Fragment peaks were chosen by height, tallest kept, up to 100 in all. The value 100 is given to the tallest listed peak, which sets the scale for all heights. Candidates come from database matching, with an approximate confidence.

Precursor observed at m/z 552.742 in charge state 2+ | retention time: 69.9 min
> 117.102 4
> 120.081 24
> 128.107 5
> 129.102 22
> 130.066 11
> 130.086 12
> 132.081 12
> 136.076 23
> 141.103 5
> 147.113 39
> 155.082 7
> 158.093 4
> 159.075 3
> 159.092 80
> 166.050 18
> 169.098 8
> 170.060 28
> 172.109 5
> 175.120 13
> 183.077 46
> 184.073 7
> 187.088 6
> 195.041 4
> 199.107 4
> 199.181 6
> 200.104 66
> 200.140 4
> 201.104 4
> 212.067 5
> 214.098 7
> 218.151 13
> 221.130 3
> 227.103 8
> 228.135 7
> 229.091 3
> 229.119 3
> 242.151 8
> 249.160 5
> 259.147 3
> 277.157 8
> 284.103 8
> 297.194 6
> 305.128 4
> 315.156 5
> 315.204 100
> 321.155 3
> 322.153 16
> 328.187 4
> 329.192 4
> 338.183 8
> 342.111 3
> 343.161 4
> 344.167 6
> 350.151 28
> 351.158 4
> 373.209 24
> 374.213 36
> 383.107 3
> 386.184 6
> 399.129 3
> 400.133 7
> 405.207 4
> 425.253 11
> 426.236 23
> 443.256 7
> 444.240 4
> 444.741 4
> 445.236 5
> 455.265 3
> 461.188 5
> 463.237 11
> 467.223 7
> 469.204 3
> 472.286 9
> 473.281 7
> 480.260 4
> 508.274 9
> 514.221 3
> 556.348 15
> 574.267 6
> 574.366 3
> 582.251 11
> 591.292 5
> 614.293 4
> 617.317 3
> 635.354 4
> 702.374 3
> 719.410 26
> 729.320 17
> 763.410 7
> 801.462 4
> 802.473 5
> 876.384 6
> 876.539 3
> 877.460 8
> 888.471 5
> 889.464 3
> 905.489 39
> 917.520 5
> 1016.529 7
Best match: NNFFDEYR - probable
Molecular formula: C50H65N13O16
Matched intensity: 11%
Source protein: Ribosomal protein S6 kinase (100529213, A0A8R2GCS7)
Protein positions: 438-445
Measured neutral mass: 1103.469 Da
Fragment matches: F immonium at 120.081, Y immonium at 136.076, y1-NH3 at 158.093, y1 at 175.120, b2-NH3 at 212.067, b2 at 229.091, y2-NH3 at 321.155, y2 at 338.183, y3 at 467.223, y4 at 582.251, y5 at 729.320, y6 at 876.384
Looks chimeric with: AQWYLQPAK [z=2] - y1 at 147.113, b2 at 200.104, y2 at 218.151, y3 at 315.204, b3 at 386.184, y5 at 556.348, y6 at 719.410, y7 at 905.489

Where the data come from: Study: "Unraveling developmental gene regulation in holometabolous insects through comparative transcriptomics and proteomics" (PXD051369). The sample comes from Bombyx mori. Enzyme: trypsin. Which instrument and fragmentation? Orbitrap Exploris 480 and HCD.